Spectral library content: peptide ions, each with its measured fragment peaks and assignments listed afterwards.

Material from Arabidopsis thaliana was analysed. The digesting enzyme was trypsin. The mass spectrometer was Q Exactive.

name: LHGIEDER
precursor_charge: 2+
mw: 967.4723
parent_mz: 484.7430
moz: [147.112, 158.091, 159.112, 166.060, 167.092, 169.095, 175.118, 178.059, 178.134, 183.392, 186.123, 193.108, 195.087, 223.154, 226.118, 234.123, 251.149, 269.104, 304.160, 308.171, 337.185, 338.536, 363.713, 364.207, 366.187, 372.223, 396.150, 420.232, 428.199, 467.225, 476.255, 503.832, 552.235, 580.252, 598.265, 640.299, 661.311, 674.349, 718.333, 726.427, 731.370, 755.326, 773.416, 775.428, 832.413]
rel_int: [12.7, 4.3, 9.1, 9.1, 7.6, 4.6, 17.0, 6.8, 4.6, 3.3, 23.6, 8.6, 39.5, 14.7, 9.7, 18.8, 46.9, 5.9, 47.9, 8.6, 5.8, 4.8, 11.8, 2.0, 5.9, 17.9, 5.8, 6.7, 57.8, 22.3, 9.4, 11.2, 10.8, 7.3, 12.1, 9.0, 7.5, 15.2, 100.0, 38.1, 9.0, 36.0, 26.3, 15.7, 11.0]
label: [null, "y1-NH3", null, null, null, null, "y1", null, null, null, null, null, null, "a2", null, null, "b2", null, "y2", "b3", null, null, null, null, null, null, null, null, "y7++", null, null, null, null, null, null, null, "y5", null, "y6", null, null, null, null, null, null]
Confidence in the match: confident